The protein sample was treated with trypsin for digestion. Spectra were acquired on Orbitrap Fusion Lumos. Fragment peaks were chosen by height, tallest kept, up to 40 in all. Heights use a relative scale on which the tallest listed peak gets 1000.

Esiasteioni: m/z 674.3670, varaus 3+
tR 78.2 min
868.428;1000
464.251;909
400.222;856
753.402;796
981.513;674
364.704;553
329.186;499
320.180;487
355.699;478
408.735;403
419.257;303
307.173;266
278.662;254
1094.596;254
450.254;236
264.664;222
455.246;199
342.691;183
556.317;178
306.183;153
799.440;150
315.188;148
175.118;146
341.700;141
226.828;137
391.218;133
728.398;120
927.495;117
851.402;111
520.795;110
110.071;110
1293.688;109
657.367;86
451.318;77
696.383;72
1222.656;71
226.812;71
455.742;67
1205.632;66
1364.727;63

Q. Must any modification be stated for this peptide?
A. Yes. Modification entry: a TMTpro tag on the N-terminus and deamidation on N9.

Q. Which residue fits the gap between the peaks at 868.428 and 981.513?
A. The step is 113.085; leucine or isoleucine (L/I) has residue mass 113.084 and matches it.

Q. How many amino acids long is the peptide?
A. It contains 15 residues.

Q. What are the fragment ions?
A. {"175.118": "y1", "696.383": "y5", "753.402": "y6", "868.428": "y7", "981.513": "y8", "1094.596": "y9", "1222.656": "y10", "1293.688": "y11", "1364.727": "y12", "419.257": "b1", "556.317": "b2", "278.662": "b2(2+)", "657.367": "b3", "329.186": "b3(2+)", "728.398": "b4", "364.704": "b4(2+)", "799.440": "b5", "400.222": "b5(2+)", "927.495": "b6", "464.251": "b6(2+)", "520.795": "b7(2+)", "851.402": "y7-17", "1205.632": "y10-17", "320.180": "b3-18(2+)", "355.699": "b4-18(2+)", "391.218": "b5-18(2+)", "455.246": "b6-18(2+)", "455.742": "b6-17(2+)", "110.071": "H immonium"}

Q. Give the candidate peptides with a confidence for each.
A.
1. [TMTpro]-NHTAAQLIN[Deamidated]GFNFLR [99%]

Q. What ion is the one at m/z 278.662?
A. m/z 278.662: b2(2+), the first 2 residues (NH), charge 2+.